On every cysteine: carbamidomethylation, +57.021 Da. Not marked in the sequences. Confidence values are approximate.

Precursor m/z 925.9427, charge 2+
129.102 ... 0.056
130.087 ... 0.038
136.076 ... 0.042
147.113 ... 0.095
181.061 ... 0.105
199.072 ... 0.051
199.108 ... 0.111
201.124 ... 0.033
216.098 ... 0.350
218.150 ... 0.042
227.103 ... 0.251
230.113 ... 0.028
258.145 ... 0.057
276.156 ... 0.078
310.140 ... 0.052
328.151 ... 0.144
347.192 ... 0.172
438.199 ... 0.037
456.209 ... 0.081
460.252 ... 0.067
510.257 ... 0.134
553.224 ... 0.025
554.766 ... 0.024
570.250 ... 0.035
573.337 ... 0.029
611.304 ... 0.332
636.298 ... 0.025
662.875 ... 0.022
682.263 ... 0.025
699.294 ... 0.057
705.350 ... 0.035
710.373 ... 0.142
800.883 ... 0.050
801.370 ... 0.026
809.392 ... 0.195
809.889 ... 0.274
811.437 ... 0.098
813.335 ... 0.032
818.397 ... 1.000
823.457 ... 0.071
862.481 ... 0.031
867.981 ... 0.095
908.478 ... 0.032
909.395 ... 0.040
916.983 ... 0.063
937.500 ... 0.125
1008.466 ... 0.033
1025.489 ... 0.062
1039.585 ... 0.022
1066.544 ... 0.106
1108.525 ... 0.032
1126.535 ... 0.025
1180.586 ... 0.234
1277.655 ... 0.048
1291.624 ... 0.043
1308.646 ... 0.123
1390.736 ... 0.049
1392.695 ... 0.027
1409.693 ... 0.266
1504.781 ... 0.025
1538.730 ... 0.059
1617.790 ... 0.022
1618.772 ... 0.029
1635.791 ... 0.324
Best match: SQPETQNENLVTYAEK (confidence 99%)
Modifications: none | Molecular formula: C78H123N21O31 | Explained intensity: 83% | Bond coverage: 14 of 15 | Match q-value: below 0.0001 | Protein: Methionyl-tRNA formyltransferase (fmt, Q7MYI1) | Protein positions: 192-207 | Order taken from the database: S1-Q2
Ions assigned:
- y1-H2O+, 129.102
- y1-NH3+, 130.087
- Imm-Y, 136.076
- y1+, 147.113
- b2-NH3+, 199.072
- int. PE-CO, 199.108
- int. VT, 201.124
- b2+, 216.098
- int. PE, 227.103
- int. TQ, 230.113
- y2-H2O+, 258.145
- y2+, 276.156
- int. PET-H2O, 310.140
- int. PET, 328.151
- y3+, 347.192
- int. QPET, 456.209
- y8-H2O++, 460.252
- y4+, 510.257
- int. PETQN, 570.250
- y5+, 611.304
- int. PETQNE, 699.294
- y12++, 705.350
- y6+, 710.373
- y14-H2O++, 809.392
- y14-NH3++, 809.889
- y14++, 818.397
- y7+, 823.457
- y8+, 937.500
- y9+, 1066.544
- y10+, 1180.586
- y11-NH3+, 1291.624
- y11+, 1308.646
- y12+, 1409.693
- y13+, 1538.730
- y14-H2O+, 1617.790
- y14-NH3+, 1618.772
- y14+, 1635.791

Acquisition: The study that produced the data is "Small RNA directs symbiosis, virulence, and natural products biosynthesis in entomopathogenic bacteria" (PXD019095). Taxon: Photorhabdus laumondii. Digestion: trypsin. Analysis was carried out on Q Exactive.